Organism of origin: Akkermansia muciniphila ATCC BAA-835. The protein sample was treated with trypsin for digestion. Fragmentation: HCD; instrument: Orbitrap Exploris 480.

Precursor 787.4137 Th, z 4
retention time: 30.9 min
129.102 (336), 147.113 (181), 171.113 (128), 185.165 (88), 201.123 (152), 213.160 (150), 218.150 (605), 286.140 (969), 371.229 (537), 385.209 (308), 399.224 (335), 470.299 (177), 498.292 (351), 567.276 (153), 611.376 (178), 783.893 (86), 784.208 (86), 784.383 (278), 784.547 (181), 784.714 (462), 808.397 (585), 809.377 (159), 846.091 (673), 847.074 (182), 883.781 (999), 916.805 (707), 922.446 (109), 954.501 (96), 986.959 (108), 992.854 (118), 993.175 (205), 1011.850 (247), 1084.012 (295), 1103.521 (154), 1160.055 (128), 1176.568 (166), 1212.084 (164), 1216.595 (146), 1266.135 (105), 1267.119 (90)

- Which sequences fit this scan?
  LGDIVLIAGKGHENYQELSTGRIDFSDAK [90%]

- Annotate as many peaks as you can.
  m/z 129.102: y1-H2O
m/z 147.113: y1
m/z 171.113: b2
m/z 185.165: int IV-CO
m/z 201.123: y2-NH3
m/z 213.160: int IV
m/z 218.150: y2
m/z 286.140: b3
m/z 371.229: a4
m/z 385.209: int GDIV
m/z 399.224: b4
m/z 470.299: a5
m/z 498.292: b5
m/z 567.276: y5
m/z 611.376: b6
m/z 783.893: y14²⁺
m/z 784.714: y21³⁺
m/z 808.397: y22³⁺
m/z 846.091: y23³⁺
m/z 883.781: y24³⁺
m/z 916.805: y25³⁺
m/z 922.446: y16²⁺
m/z 954.501: y26³⁺
m/z 986.959: y17²⁺
m/z 1011.850: y28³⁺
m/z 1084.012: y19²⁺
m/z 1176.568: y21²⁺
m/z 1212.084: y22²⁺